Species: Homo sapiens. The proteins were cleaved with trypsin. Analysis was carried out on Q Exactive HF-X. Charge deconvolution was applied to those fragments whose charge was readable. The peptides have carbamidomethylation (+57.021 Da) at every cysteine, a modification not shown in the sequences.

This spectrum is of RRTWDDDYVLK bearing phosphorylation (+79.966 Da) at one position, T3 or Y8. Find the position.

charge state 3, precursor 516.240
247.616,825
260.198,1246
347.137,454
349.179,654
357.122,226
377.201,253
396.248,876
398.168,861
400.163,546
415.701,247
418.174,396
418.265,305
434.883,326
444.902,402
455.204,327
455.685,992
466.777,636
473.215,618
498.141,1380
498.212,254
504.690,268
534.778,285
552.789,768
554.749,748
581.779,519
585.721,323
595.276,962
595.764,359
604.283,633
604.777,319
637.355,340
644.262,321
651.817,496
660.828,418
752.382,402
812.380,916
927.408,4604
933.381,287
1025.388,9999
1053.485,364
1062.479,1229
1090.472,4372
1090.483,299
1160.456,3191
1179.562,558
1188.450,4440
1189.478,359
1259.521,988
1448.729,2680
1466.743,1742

Localization to T3 is in line with b5(2+) at 398.168, b6(2+) at 455.685 and b7 at 1025.388; localization to Y8 is not. The site of modification is T3; the peptide is RRT(+79.97)WDDDYVLK.

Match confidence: almost certain
Fragment annotation:
b7	1025.388
b7-H3PO4	927.408
b8	1188.450
b8-H3PO4	1090.472
a8	1160.456
y2	260.198
b6(2+)	455.685
b9-H3PO4(2+)	595.276
b6-H3PO4	812.380
b3-H3PO4	396.248
b5(2+)	398.168
b3(2+)	247.616
b5-H3PO4(2+)	349.179
b10-H3PO4(2+)	651.817
y6	752.382
y8	1053.485
y5	637.355
b8-H2O(2+)	585.721
b9(2+)	644.262
b7-NH3(2+)	504.690